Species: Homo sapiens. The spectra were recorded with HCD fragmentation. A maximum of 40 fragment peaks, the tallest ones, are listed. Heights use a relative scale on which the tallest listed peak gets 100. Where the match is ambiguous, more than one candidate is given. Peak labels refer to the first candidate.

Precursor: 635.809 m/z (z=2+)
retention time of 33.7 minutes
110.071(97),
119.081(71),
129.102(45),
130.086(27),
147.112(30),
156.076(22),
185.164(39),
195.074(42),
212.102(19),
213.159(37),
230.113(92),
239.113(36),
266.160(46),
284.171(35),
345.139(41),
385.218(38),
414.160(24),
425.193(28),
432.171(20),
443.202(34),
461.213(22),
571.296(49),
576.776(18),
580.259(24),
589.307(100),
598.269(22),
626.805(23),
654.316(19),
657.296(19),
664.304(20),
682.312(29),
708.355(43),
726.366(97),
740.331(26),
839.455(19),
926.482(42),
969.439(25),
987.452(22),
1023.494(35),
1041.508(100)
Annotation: 147.112 -> y1, 284.171 -> y2, 385.218 -> y3, 589.307 -> y5, 726.366 -> y6, 839.455 -> y7, 926.482 -> y8, 1041.508 -> y9, 230.113 -> b2, 345.139 -> b3, 432.171 -> b4, 682.312 -> b6, 987.452 -> b9, 129.102 -> y1-H2O, 130.086 -> y1-NH3, 266.160 -> y2-H2O, 571.296 -> y5-H2O, 708.355 -> y6-H2O, 1023.494 -> y9-H2O, 576.776 -> y10-NH3^2, 212.102 -> b2-H2O, 414.160 -> b4-H2O, 664.304 -> b6-H2O, 969.439 -> b9-H2O, 654.316 -> a6, 626.805 -> precursor-H2O^2, 239.113 -> internal TH, 443.202 -> internal HGFT, 110.071 -> H immonium
Leading candidate: TQDSLHGFTHK
Certainty: high, 99%
PTMs: none | Neutral mass: 1269.603 Da | Order not fixed by the main ion series: T1-Q2, G7-F8